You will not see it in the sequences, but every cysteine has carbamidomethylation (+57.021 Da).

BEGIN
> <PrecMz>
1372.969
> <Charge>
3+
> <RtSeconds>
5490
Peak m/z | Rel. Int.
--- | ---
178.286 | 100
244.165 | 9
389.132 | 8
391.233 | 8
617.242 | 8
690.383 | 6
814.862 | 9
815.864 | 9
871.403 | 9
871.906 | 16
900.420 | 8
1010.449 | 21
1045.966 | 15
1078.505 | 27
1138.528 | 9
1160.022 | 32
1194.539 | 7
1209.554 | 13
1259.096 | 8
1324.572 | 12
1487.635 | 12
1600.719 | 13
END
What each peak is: 1160.022 = b20++; 1078.505 = y9; 1010.449 = b17++; 871.906 = b15++ isotope; 1045.966 = b18++; 1209.554 = b21++; 1600.719 = y13; 1487.635 = y12; 1324.572 = y11; 871.403 = b15++; 1138.528 = b10; 814.862 = b14++; 244.165 = y2; 389.132 = PMC internal; 900.420 = b8; 391.233 = y3; 617.242 = PMCLD internal; 1259.096 = b22++; 690.383 = y6
Possible sequences:
1. TYLNGDHVTHPDFMLYDALDVVLYMDPMCLDAFPK (fairly confident)
Formula: C187H274N42O55S4
Calculated monoisotopic mass: 4115.8818 Da
Explained intensity: 68%
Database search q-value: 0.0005
From protein: Glutathione S-transferase class-mu 26 kDa isozyme (P08515)
Position in protein: 141-175
Measured neutral mass: 4115.885 Da
Order taken from the database: T1-V8, T9-H10, P11-M14, Y16-D17, L19-D20, M25-D26, P27-C29, L30-A32, P34-K35

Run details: Sample organism: Escherichia coli. Anti-FLAG pulldown with TEV elution; sulfo-SDA crosslinking (50-1000 µM) with UV stimulation at 365 nm; LysC/trypsin digestion; Superdex peptide SEC fractionation; nanoLC on 50 cm EASY-Spray C18; Orbitrap Fusion Lumos DDA with HCD; xiSEARCH. enzyme=trypsin. Source instrument: Orbitrap Fusion Lumos.